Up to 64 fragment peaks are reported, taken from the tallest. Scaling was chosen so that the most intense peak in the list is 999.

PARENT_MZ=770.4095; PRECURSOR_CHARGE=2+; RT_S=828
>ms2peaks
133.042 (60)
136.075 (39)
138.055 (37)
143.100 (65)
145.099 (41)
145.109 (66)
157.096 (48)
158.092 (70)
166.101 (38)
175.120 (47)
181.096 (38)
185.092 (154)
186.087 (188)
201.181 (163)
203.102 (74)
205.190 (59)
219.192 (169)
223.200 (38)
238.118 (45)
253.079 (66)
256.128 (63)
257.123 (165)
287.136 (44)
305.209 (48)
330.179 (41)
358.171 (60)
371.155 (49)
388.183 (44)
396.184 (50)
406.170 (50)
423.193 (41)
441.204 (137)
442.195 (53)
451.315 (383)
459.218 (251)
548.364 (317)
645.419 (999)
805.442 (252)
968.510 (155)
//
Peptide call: TTANAIYC[+57.0215]PPK[+304.2054]
Assignment confidence: 0.99
Other possibilities: none in contention
PTMs: carbamidomethylation on C8 and an iTRAQ 8-plex tag on K11
Mass error: -1.6 ppm
Backbone bonds with an ion: 8 of 10
Measured neutral mass: 1538.804 Da
Stretches of unproven order: A3-N4
Fragment assignments: y3 at 645.419 | y1 at 451.315 | y2 at 548.364 | y4 at 805.442 | b5 at 459.218 | AN internal at 186.087 | ANA internal at 257.123 | y5 at 968.510 | b2-H2O at 185.092 | b5-H2O at 441.204 | b2 at 203.102 | AN-CO internal at 158.092 | b3-H2O at 256.128 | immonium C(cam) at 133.042 | TANA internal at 358.171 | b5-NH3 at 442.195 | b4-NH3 at 371.155 | tag ion at 305.209 | b4 at 388.183 | immonium Y at 136.075

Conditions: Protein cleavage by trypsin. Data acquired on Q Exactive.